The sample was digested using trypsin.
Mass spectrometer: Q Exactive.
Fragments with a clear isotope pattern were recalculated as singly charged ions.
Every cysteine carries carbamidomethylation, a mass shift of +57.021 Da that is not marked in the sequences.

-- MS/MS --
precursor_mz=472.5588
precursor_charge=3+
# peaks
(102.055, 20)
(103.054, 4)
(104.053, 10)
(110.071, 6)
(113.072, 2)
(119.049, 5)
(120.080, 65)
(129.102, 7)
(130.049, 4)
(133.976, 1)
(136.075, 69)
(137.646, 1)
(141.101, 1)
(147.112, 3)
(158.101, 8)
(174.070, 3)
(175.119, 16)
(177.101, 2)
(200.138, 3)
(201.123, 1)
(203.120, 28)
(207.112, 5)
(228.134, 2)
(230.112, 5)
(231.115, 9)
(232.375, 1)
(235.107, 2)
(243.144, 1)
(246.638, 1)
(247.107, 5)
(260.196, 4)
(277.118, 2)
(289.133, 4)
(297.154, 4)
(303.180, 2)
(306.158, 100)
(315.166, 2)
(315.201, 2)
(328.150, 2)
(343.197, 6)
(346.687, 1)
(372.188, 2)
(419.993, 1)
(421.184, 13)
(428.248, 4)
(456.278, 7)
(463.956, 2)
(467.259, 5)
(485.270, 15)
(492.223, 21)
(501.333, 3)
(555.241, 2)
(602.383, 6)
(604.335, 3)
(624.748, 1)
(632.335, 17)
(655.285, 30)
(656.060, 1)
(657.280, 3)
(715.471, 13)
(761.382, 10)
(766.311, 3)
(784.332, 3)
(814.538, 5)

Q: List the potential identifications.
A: KGELGFEYADMR 99%

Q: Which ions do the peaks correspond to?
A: 175.12 (y1 +R), 306.16 (y2 +M), 421.18 (y3 +D), 492.22 (y4 +A), 655.29 (y5 +Y), 328.15 (y5++), 784.33 (y6 +E), 315.17 (b3 +KGE), 428.25 (b4 +L), 485.27 (b5 +G), 632.34 (b6 +F), 761.38 (b7 +E), 289.13 (y2-NH3), 766.31 (y6-H2O), 297.15 (b3-H2O), 467.26 (b5-H2O), 372.19 (b7-H2O++), 207.11 (int(YA-CO)), 235.11 (int(YA)), 277.12 (int(FE)), 102.06 (immonium E), 104.05 (immonium M), 120.08 (immonium F), 136.08 (immonium Y)